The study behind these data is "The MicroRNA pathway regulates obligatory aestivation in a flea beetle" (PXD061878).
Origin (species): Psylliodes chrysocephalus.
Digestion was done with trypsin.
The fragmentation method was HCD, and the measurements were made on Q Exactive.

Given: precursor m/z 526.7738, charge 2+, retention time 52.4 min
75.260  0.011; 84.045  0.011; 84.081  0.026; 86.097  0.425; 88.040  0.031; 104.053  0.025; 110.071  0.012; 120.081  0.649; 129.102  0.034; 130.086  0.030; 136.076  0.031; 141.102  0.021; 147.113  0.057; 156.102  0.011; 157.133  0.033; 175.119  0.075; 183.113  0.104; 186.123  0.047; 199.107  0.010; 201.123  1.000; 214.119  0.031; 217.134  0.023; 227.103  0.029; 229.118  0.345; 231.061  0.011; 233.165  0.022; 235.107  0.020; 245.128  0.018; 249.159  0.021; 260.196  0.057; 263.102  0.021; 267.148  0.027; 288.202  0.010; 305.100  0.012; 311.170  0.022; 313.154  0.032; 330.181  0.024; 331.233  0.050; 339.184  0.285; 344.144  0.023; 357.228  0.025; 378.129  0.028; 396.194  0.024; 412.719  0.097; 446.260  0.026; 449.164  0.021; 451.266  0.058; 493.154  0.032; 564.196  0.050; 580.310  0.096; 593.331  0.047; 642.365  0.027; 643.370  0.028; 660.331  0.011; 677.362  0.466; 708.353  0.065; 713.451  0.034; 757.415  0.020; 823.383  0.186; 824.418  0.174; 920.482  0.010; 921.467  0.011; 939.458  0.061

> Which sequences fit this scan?
1. LDFPEYLR (confident, 99%)

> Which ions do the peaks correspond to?
imm(E-H2O) = 84.045; imm(L/I) = 86.097; imm(D) = 88.040; imm(F) = 120.081; imm(Y) = 136.076; y1 = 175.119; internal PE-CO = 199.107; a2 = 201.123; internal FP-CO = 217.134; internal PE = 227.103; b2 = 229.118; internal DF-CO = 235.107; internal FP = 245.128; internal DF = 263.102; y2 = 288.202; y5-H2O++ = 330.181; y5++ = 339.184; y6++ = 412.719; y3 = 451.266; y4 = 580.310; y5-NH3 = 660.331; y5 = 677.362; y7 = 939.458

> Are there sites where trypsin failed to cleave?
None.

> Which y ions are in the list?
y1, y2, y3, y4, y5, y6 and y7.

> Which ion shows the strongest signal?
The peak at m/z 201.123 is assigned to a2, which represents the first 2 residues (LD), charge 1+, minus CO.